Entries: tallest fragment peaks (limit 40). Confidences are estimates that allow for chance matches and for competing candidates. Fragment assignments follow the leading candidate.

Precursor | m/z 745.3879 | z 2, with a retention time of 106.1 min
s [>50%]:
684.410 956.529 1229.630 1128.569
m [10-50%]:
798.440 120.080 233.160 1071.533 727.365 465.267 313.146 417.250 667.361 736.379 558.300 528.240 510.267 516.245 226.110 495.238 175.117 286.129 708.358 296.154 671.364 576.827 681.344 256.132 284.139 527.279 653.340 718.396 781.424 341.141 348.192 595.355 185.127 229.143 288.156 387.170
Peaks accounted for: {"120.080": "imm. F", "175.117": "y(1)", "417.250": "y(3)", "516.245": "b(5)-H2O", "527.279": "y(10)-H2O^2", "684.410": "y(6)", "736.379": "prec-H2O^2", "781.424": "y(7)-NH3", "798.440": "y(7)", "956.529": "y(9)", "1071.533": "y(10)", "1128.569": "y(11)", "1229.630": "y(12)"}
Proposed peptide: LFTGDGTNPGLLER
Reliability: 0.99
Chemical formula: C65H104N18O22 | Calculated mass: 1488.7573 Da | Error: +2.7 ppm | Matched intensity: 53% | Bonds covered: 8 of 13 | Stretches of unproven order: L1-F2, G6-T7, P9-L11, L12-E13

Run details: Experimental condition: organism: marine sediment microbial community; material: marine sediment proteome. The digestion used trypsin. For these measurements the instrument was TripleTOF 5600.